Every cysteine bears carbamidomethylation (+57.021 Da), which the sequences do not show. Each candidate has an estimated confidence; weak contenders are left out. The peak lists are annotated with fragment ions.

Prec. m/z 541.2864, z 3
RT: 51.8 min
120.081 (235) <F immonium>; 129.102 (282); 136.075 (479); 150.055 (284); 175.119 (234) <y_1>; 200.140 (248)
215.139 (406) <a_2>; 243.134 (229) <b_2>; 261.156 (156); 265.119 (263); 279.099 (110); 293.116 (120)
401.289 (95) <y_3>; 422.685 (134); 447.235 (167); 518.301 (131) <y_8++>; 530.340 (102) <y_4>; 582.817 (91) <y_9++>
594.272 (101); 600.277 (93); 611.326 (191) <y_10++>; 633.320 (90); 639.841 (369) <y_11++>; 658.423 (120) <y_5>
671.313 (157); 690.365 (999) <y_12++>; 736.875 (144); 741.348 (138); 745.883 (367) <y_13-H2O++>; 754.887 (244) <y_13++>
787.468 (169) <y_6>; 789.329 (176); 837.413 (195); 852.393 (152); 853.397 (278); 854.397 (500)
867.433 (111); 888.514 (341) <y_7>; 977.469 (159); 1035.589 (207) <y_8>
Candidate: IETGGEFTEKEIIR
How sure: near certain
Other candidates: none in contention
Mods: none | Formula: C71H116N18O25 | Precursor error: +0.9 ppm | Explained intensity: 50% | Bonds covered: 12 of 13 | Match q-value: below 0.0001 | Stretches of unproven order: none

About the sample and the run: The analysed material came from Lathyrus oleraceus. Conditions of this sample: material: chloroplast membrane fraction; extract: sucrose gradient membrane fraction, in-gel tryptic digest. The sample was digested using trypsin. Source instrument: Orbitrap Eclipse.